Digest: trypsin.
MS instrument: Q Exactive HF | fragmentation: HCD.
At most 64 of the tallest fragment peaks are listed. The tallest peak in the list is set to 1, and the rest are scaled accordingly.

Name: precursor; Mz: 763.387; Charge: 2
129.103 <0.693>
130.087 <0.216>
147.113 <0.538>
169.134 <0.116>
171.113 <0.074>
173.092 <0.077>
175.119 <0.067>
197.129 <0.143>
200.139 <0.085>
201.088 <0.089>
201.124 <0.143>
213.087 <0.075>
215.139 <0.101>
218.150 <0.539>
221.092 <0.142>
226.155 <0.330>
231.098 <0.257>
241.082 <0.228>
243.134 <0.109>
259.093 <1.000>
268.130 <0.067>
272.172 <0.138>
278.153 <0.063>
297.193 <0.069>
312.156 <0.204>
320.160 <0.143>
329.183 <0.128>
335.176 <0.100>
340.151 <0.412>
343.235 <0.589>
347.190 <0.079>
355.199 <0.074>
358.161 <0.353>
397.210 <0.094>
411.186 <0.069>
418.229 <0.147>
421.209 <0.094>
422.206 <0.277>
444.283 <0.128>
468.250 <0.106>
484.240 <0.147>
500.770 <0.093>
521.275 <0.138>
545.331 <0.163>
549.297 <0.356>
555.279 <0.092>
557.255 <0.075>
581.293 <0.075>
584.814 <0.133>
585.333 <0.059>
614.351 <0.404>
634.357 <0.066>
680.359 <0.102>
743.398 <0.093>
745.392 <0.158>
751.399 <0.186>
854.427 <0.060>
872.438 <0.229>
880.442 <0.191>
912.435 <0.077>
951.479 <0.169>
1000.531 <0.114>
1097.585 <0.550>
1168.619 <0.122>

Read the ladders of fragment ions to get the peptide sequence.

The precursor is at m/z 763.387, its charge is 2+, and its neutral mass is 1524.759 Da.

In the y series, reading runs from the C-terminus and begins at water plus a proton (19.018):
y1 147.113: +128.095 = K
y2 218.150: +71.037 = A
y3 347.190: +129.040 = E
y4 418.229: +71.039 = A
y6 614.351: +196.122 = tentatively P + V, order unknown
y7 743.398: +129.047 = E
y8 872.438: +129.040 = E
y9 1000.531: +128.093 = K
y10 1097.585: +97.054 = P
y11 1168.619: +71.034 = A
Last y ion to MH+: 357.15 = a gap (residues unknown)

We read the b series from the N-terminus, starting from a proton (1.007):
b2 259.093: +258.086 = maybe E + E
b3 358.161: +99.068 = V
b? 912.435: +554.274 = a gap (residues unknown)

That gives {258.086}VAPKEE{196.122}AEAK; these steps do not settle the rest.

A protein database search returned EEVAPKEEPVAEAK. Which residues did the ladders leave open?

EE weighs 258.085, for the gap of 258.086.
PV weighs 196.121, for the gap of 196.122.
Its calculated mass is 1524.767 Da, and the precursor gives 1524.759.

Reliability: very high, 99%
Peaks accounted for: {"y1-H2O": 129.10, "y1-NH3": 130.09, "y1": 147.11, "int PV-CO": 169.13, "int VA": 171.11, "int AE-CO": 173.09, "int PV": 197.13, "y2-H2O": 200.14, "int AE": 201.09, "y2-NH3": 201.12, "y2": 218.15, "int PK": 226.16, "a2": 231.10, "b2-H2O": 241.08, "b2": 259.09, "int APK": 297.19, "y3-H2O": 329.18, "b3-H2O": 340.15, "y3": 347.19, "int PKE": 355.20, "b3": 358.16, "int EVAP": 397.21, "b4-H2O": 411.19, "y4": 418.23, "int PKEE": 484.24, "y9^2+": 500.77, "y10^2+": 549.30, "b11-H2O^2+": 581.29, "y11^2+": 584.81, "y6": 614.35, "int PKEEPV": 680.36, "y7": 743.40, "y8-H2O": 854.43, "y8": 872.44, "b8": 912.44, "y9": 1000.53, "y10": 1097.59, "y11": 1168.62}